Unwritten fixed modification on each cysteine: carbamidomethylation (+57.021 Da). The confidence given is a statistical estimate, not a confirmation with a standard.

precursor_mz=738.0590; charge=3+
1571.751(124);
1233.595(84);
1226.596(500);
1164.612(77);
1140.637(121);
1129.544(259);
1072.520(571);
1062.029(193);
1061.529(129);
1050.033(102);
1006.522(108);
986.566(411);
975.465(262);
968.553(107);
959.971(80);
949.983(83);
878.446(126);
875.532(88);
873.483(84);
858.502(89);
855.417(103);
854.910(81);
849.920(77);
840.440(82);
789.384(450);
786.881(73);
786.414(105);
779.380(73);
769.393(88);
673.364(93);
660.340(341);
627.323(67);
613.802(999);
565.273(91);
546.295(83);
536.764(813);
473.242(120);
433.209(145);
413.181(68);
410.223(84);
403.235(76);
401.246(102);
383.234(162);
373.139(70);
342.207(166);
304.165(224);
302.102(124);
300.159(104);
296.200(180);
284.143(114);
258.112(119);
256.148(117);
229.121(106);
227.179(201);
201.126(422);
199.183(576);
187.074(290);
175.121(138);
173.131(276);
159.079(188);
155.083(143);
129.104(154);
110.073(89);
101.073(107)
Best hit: ISLSIKDTQPGPWENIEER (0.99)
Formula: C97H154N26O33; Precursor mass error: +17.2 ppm; Backbone bonds with an ion: 16 of 18; Protein match: 30S ribosomal protein S1 (rpsA, A0AAW9K3U8)
Interpreted peaks: 175.12 y1 +R, 304.17 y2 +E, 433.21 y3 +E, 546.30 y4 +I, 660.34 y5 +N, 789.38 y6 +E, 975.47 y7 +W, 1072.52 y8 +P, 536.76 y8^2, 1129.54 y9 +G, 565.27 y9^2, 1226.60 y10 +P, 613.80 y10^2, 849.92 y14^2, 949.98 y16^2 +SI, 1006.52 y17^2 +L, 1050.03 y18^2 +S, 201.13 b2 +IS, 401.25 b4 +LS, 858.50 b8, 986.57 b9 +Q, 1140.64 b11 +PG, 296.20 b3-18, 383.23 b4-18, 968.55 b9-18, 173.13 a2, 155.08 int. PG, 256.15 int. PW-28, 284.14 int. PW, 473.24 int. KDTQ, 101.07 imm. Q
Likely also present: LGEHNIDVLEGNEQFINAAK, 3+, precursor 737.72. Ions: 300.16 b3, 403.24 y4, 779.38 b7, 878.45 b8

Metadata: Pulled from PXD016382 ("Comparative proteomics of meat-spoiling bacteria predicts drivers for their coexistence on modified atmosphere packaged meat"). The sample: material: bacterial cells; medium: meat simulation medium; time: exponential growth phase. The protease here was trypsin. Instrument: Q Exactive HF-X; fragmentation: HCD.